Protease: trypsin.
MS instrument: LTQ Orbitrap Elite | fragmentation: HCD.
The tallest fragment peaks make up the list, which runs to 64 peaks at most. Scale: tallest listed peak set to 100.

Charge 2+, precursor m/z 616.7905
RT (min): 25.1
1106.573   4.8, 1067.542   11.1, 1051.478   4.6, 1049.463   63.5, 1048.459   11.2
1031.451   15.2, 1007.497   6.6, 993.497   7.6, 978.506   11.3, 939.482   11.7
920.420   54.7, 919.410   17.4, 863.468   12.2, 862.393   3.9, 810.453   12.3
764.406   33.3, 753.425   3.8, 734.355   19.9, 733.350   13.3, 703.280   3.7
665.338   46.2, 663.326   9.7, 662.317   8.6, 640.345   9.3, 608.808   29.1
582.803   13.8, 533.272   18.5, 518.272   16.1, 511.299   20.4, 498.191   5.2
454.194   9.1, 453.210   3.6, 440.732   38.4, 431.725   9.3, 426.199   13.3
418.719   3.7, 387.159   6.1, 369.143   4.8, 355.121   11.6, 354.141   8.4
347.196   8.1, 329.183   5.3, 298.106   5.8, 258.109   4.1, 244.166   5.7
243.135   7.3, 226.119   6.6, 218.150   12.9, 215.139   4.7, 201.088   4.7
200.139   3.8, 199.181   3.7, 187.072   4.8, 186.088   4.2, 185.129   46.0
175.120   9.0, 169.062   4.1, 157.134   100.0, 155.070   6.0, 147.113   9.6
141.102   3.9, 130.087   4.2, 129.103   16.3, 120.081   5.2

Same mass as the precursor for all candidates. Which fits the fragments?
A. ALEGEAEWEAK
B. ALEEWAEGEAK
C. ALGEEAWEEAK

A, namely ALEGEAEWEAK. Matches among the b and y ions: 10 for A, 6 for B and 8 for C.

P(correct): 0.99
Explained peaks: 147.113 [y1+] | 218.150 [y2+] | 347.196 [y3+] | 533.272 [y4+] | 662.317 [y5+] | 733.350 [y6+] | 862.393 [y7+] | 919.410 [y8+] | 1048.459 [y9+] | 185.129 [b2+] | 129.103 [y1-H2O+] | 130.087 [y1-NH3+] | 200.139 [y2-H2O+] | 329.183 [y3-H2O+] | 157.134 [a2+] | 258.109 [internal GEA]